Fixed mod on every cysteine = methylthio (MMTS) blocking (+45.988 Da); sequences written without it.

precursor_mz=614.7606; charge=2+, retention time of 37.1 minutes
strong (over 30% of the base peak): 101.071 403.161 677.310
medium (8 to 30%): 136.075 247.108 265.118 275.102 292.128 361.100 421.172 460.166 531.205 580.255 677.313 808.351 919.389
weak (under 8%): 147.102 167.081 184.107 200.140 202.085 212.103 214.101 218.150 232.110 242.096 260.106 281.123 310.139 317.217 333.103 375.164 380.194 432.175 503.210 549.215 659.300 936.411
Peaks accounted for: 218.150 y2; 317.217 y3; 580.255 y6; 677.310 y7; 808.351 y8; 936.411 y9; 421.172 b3; 200.140 y2-H2O; 919.389 y9-NH3; 275.102 b2-H2O; 403.161 b3-H2O; 265.118 a2; 212.103 internal PGG; 232.110 internal QM-CO; 260.106 internal QM; 292.128 internal YQ; 361.100 internal PGGC; 460.166 internal PGGCV; 531.205 internal PGGCVA; 101.071 Q immonium; 136.075 Y immonium
Suggested sequence: EYQMPGGCVAK, probability 99%
Modifications: only the fixed ones
Elemental formula: C51H81N13O16S3
Calculated mass: 1227.5086 Da
Precursor mass error: -1.6 ppm
Cleavages seen: 6 of 10
Precursor neutral mass: 1227.507 Da
Order not fixed by the main ion series: E1-Y2, G6-C8, A10-K11

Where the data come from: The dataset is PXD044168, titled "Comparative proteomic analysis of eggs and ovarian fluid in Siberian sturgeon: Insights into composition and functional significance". The sample derives from Acipenser baerii. Proteins were cut into peptides with trypsin. Mass spectrometer: Orbitrap Exploris 480.